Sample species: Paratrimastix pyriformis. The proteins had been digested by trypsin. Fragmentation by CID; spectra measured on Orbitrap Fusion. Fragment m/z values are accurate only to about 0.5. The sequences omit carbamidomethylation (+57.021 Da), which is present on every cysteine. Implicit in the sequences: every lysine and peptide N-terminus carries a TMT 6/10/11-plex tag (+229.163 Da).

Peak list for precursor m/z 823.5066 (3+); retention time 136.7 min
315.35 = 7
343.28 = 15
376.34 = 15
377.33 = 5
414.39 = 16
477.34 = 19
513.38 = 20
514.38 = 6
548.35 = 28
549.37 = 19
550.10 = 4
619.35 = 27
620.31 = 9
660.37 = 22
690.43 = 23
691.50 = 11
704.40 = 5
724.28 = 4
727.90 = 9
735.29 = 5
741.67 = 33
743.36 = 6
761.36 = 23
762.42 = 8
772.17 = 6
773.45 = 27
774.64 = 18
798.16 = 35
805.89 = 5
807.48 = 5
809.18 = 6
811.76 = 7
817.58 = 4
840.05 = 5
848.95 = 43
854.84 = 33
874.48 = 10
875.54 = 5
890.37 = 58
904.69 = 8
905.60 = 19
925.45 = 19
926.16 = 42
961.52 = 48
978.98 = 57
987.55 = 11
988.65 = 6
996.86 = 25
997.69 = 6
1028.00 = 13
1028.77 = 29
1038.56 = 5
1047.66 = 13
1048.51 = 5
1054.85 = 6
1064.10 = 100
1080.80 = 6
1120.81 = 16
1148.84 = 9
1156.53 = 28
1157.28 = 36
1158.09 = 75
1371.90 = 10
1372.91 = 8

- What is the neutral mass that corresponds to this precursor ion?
  A neutral mass of 2467.498 Da follows from (m/z − 1.00728) × 3.

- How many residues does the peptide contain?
  20 residues.

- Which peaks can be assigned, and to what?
  a1 315.35, b1 343.28, y1 376.34, y1 13C 377.33, b2 414.39, y2 477.34, b3 513.38, b3 13C 514.38, y3 548.35, y4 619.35, y4 13C 620.31, b4 660.37, y5 690.43, y5 13C 691.50, b12(2+) 741.67, y6-H2O 743.36, y6 761.36, y6 13C 762.42, b5 773.45, b5 13C 774.64, b13(2+) 798.16, parent-H2O(3+) 817.58, y15(2+) 848.95, b14(2+) 854.84, y7 874.48, y7 13C 875.54, b15(2+) 890.37, b16(2+) 925.45, b17(2+) 961.52, y17(2+) 978.98, y8 987.55, y8 13C 988.65, b18(2+) 996.86, y18(2+) 1028.00, y19(2+) 1064.10, y12 1371.90, y12 13C 1372.91

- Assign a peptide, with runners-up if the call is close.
    IAVFLPARPASEIIAAAATK (99%)

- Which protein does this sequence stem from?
  VWFA domain-containing protein (PAPYR_6482, A0ABQ8UMG1), residues 24 to 43.